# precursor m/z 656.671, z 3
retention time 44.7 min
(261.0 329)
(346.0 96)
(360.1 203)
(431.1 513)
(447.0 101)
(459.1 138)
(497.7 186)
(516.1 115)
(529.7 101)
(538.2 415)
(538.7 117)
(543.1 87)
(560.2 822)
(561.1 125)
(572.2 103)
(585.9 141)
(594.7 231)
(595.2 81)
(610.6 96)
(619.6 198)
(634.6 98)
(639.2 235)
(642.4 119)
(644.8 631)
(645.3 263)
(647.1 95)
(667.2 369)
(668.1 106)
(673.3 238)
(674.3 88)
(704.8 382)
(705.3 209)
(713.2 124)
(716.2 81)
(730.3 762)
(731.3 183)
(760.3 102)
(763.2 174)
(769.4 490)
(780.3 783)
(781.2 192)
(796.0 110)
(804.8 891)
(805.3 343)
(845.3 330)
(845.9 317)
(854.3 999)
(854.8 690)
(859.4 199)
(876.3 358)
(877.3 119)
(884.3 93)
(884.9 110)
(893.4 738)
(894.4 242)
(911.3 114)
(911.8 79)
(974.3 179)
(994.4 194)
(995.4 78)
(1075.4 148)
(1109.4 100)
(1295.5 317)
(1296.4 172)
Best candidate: FLENYLLTDEGLEAVNK
Confidence: confident, 99%
Matched intensity: 76%
Protein match: Maltose/maltodextrin-binding periplasmic protein (malE, P0AEX9)
Neutral mass: 1966.991 Da
Peptide ends: one end was not made by the enzyme
Order taken from the database: F1-Y5, V15-N16
Identified fragments: 360.1 (y3) | 431.1 (y4) | 560.2 (y5) | 673.3 (y6) | 730.3 (y7) | 859.4 (y8) | 974.3 (y9) | 1075.4 (y10) | 538.2 (y10 2+) | 594.7 (y11 2+) | 667.2 (b5) | 780.3 (b6) | 893.4 (b7) | 994.4 (b8) | 497.7 (b8 2+) | 1109.4 (b9) | 619.6 (b10 2+) | 1295.5 (b11) | 704.8 (b12 2+) | 769.4 (b13 2+) | 804.8 (b14 2+) | 911.8 (b16 2+) | 543.1 (y5-NH3) | 585.9 (y11-H2O 2+) | 642.4 (y12-H2O 2+) | 763.2 (b6-NH3) | 876.3 (b7-NH3) | 760.3 (b13-H2O 2+) | 796.0 (b14-H2O 2+) | 261.0 (y2 or b2) | 639.2 (a5 or b11-H2O 2+) | 845.3 (b15-H2O 2+ or y15-H2O 2+) | 854.3 (y15 2+ or b15 2+) | 561.1 (y5 13C) | 668.1 (b5 13C) | 674.3 (y6 13C) | 731.3 (y7 13C) | 781.2 (b6 13C) | 877.3 (b7-NH3 13C) | 894.4 (b7 13C) | 995.4 (b8 13C) | 1296.4 (b11 13C)

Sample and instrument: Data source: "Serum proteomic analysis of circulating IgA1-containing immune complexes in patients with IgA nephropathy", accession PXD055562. This sample is of Homo sapiens origin. Sample conditions: material: blood serum; extract: polymeric IgA1 fraction. Digestion: trypsin. Instrument of acquisition: LTQ Orbitrap Velos. Fragments were measured at unit resolution, so match them within 0.5 m/z.